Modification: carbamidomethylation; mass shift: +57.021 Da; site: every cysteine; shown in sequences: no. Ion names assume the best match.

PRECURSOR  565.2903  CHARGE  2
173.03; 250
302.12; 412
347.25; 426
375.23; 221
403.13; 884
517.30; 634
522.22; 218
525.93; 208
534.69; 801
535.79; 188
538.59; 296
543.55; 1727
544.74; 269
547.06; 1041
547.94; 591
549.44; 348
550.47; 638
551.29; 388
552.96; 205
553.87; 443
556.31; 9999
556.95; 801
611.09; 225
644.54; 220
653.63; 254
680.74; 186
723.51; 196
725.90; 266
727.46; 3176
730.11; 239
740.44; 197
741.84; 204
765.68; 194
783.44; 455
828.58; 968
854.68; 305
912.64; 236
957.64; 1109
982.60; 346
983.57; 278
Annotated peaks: 173.03 (b1), 302.12 (b2), 347.25 (y3), 375.23 (a3), 403.13 (b3), 517.30 (y5), 556.31 (p-H2O^2+), 727.46 (y7), 783.44 (b7), 828.58 (y8), 957.64 (y9)
Assignment: [+43.0058]-EETPLGLEAK
Match probability: 85%
Also possible: another sequence or form (prob. 15%)
Share of listed intensity explained: 62%; Cleavages seen: 5 of 9; Protein: Adenylate kinase (adk, P16304); Residues: 41-50; Species: Bacillus subtilis; Precursor neutral mass: 1128.566 Da; Residues whose order the peaks leave open: P4-L5, G6-L7, E8-K10

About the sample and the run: Source organism: Bacillus subtilis subsp. subtilis str. 168. enzyme=trypsin. The experiment used CID for fragmentation. Expect fragment mass errors of up to 0.5 m/z.